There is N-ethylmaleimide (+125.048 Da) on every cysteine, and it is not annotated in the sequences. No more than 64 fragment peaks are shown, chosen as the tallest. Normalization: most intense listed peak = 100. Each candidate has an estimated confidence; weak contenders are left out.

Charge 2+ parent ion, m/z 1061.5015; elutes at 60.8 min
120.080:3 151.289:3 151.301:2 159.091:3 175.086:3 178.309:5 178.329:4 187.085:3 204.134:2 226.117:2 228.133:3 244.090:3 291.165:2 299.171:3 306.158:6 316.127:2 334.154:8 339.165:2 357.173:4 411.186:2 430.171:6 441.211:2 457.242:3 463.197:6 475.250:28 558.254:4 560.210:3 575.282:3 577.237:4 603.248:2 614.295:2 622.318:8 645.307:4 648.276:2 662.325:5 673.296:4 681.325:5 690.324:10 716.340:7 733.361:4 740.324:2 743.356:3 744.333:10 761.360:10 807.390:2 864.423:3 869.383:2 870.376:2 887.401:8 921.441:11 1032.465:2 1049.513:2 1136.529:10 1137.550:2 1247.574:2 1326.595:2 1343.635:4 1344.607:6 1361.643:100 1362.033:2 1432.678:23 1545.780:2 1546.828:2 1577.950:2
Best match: FWENLAPQSQGGGQFPSSGK
Match probability: 0.99
Modifications: none
Molecular formula: C95H136N26O30
Calculated monoisotopic mass: 2120.9916 Da
Mass error: -1.5 ppm
Intensity explained: 78%
Measured neutral mass: 2120.988 Da
Identified fragments:
ion	m/z
immonium F	120.080
immonium W	159.091
y2	204.134
int. PQ	226.117
int. NL	228.133
y3	291.165
int. NLA	299.171
a2	306.158
int. WE	316.127
b2	334.154
int. WEN	430.171
int. PQSQ	441.211
y5-H2O	457.242
b3	463.197
y5	475.250
b4-NH3	560.210
b4	577.237
y6	622.318
a5	662.325
b5-NH3	673.296
y14++	681.325
b5	690.324
a6	733.361
b6-H2O	743.356
b6-NH3	744.333
b6	761.360
y9	864.423
y10	921.441
y11-NH3	1032.465
y12	1136.529
y13-NH3	1247.574
y14-H2O	1343.635
y14-NH3	1344.607
y14	1361.643
y15	1432.678

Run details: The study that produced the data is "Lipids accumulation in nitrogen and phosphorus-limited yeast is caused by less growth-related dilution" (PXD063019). The study covers Yarrowia lipolytica and Rhodotorula toruloides. Proteins were digested with trypsin. Dissociation method: HCD.